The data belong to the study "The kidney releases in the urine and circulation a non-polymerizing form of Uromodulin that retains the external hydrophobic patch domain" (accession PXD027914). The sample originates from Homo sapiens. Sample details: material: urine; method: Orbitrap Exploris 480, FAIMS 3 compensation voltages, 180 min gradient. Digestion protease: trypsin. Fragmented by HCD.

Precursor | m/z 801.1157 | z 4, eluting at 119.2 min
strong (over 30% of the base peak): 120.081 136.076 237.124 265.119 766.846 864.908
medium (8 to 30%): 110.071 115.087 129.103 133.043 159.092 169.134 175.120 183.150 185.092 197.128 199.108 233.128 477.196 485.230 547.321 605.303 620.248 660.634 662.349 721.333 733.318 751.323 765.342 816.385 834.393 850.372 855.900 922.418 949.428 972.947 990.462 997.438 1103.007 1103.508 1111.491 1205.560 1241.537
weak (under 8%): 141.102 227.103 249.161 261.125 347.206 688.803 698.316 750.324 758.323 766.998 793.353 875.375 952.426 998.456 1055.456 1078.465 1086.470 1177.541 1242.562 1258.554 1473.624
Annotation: none
Sequence: none found
Neutral mass: 3200.434 Da